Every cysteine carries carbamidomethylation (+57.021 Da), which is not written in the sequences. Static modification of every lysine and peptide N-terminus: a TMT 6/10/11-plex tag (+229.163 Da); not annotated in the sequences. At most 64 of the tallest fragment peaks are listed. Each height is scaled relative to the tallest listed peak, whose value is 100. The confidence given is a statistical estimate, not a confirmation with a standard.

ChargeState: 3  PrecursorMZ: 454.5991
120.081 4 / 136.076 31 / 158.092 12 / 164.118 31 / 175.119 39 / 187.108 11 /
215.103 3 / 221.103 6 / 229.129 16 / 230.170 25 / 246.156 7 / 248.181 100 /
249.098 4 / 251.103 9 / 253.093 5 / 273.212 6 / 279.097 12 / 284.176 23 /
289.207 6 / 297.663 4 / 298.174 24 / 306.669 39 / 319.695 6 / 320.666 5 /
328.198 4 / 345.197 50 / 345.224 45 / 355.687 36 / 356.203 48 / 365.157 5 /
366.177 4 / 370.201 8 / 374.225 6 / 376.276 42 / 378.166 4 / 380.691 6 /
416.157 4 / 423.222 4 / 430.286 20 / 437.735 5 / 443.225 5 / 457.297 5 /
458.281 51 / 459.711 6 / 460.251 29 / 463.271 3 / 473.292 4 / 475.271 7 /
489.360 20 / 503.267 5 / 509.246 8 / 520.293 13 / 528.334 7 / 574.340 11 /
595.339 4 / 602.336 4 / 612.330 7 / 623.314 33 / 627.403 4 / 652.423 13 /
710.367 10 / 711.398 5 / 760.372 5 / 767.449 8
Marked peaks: 376.276 (y1), 489.360 (y2), 652.423 (y3), 767.449 (y4), 345.197 (b1), 458.281 (b2), 595.339 (b3), 298.174 (b3++), 710.367 (b4), 355.687 (b4++), 430.286 (a2), 366.177 (int(IHD)), 416.157 (int(HDY)), 136.076 (Imm-Y), 230.170 (intact tag)
Rank 1: DIHDYIK 99%
Mods: only the fixed ones | Elemental formula: C57[13C]8H102N12[15N]2O17 | Monoisotopic mass: 1360.7756 Da | Error: -0.1 ppm | Share of listed intensity explained: 35% | Bond coverage: 6 of 6 | From protein: Protein unc-13 homolog C (Unc13c, Q62770) | Residues: 301-307 | Taxon: Rattus norvegicus | Measured neutral mass: 1360.775 Da | Residues whose order the peaks leave open: none

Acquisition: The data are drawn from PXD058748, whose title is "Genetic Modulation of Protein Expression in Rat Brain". The sample comes from Rattus norvegicus. The sample: material: whole brain. The sample was digested using trypsin. MS/MS on Orbitrap Fusion, fragmentation by HCD.